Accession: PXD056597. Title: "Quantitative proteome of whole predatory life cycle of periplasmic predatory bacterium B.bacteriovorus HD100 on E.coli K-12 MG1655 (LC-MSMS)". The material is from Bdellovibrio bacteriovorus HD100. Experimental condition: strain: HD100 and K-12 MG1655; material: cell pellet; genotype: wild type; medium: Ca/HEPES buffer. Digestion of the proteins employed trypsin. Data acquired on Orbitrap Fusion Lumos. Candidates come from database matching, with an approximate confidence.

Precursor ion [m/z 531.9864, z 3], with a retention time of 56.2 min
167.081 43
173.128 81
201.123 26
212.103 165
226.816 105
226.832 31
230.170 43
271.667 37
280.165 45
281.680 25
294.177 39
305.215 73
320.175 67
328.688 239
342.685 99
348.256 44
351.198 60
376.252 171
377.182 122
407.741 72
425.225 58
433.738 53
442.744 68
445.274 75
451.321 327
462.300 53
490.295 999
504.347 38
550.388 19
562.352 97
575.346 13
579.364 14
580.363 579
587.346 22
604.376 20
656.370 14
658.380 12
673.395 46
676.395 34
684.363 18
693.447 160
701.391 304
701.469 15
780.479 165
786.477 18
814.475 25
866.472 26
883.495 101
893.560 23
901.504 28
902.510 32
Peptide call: (tmtpro)-ANPNLSIEK(tmtpro)
Confidence: near certain
Other possibilities: none in contention
PTMs: a TMTpro tag on the N-terminus and a TMTpro tag on K9
Chemical formula: C58[13C]14H122N14[15N]4O21
Monoisotopic mass: 1592.9383 Da
Explained intensity: 71%
Bond coverage: 8 of 8
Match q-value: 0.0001
Source protein: EcxA zinc-binding domain-containing protein (Bd3137, Q6MIL8)
Position in protein: 1511-1519
Observed mass: 1592.937 Da
Residues whose order the peaks leave open: none
Interpreted peaks:
* 451.321 = y1 +K(tmtpro)
* 580.363 = y2 +E
* 693.447 = y3 +I
* 780.479 = y4 +S
* 893.560 = y5 +L
* 376.252 = b1 +(tmtpro)-A
* 490.295 = b2 +N
* 587.346 = b3 +P
* 701.391 = b4 +N
* 814.475 = b5 +L
* 901.504 = b6 +S
* 562.352 = y2-H2O
* 281.680 = y2-H2O 2+
* 684.363 = b4-NH3
* 883.495 = b6-H2O
* 348.256 = a1
* 462.300 = a2
* 673.395 = a4
* 786.477 = a5
* 173.128 = LS-CO internal
* 201.123 = LS internal
* 212.103 = NP internal
* 305.215 = cleaved tag
* 902.510 = b6 13C